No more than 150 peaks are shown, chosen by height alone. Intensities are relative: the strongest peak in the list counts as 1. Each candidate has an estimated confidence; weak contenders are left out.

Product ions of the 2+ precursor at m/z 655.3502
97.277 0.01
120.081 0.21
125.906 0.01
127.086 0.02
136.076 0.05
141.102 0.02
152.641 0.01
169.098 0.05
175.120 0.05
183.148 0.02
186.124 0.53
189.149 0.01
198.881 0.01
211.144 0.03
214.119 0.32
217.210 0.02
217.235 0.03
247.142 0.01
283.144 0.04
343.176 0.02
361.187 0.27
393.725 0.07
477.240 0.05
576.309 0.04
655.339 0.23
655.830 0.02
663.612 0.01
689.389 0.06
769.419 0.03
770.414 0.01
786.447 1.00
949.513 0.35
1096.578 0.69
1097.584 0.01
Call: NVFYPLVSQSR [0.99]
Calculated mass: 1308.6826 Da | Precursor mass error: +2.5 ppm | Share of listed intensity explained: 88% | Cleavages seen: 7 of 10 | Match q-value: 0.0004 | Organism: Homo sapiens | Neutral mass: 1308.686 Da
Annotation:
120.081 → imm F
136.076 → imm Y
175.120 → y1
183.148 → PL-CO internal
186.124 → a2
211.144 → PL internal
214.119 → b2
247.142 → VF internal
343.176 → b3-H2O
361.187 → b3
393.725 → y7²⁺
477.240 → y4
576.309 → y5
689.389 → y6
769.419 → y7-NH3
786.447 → y7
949.513 → y8
1096.578 → y9
1097.584 → y9 iso1

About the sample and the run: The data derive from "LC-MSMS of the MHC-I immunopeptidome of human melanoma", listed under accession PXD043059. The sample is from Homo sapiens. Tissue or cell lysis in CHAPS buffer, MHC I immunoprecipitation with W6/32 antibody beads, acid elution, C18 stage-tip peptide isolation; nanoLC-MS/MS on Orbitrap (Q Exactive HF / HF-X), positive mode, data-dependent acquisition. The sample: extract: MHC class I immunoprecipitated peptides. The analysis was done without digesting the sample with a protease.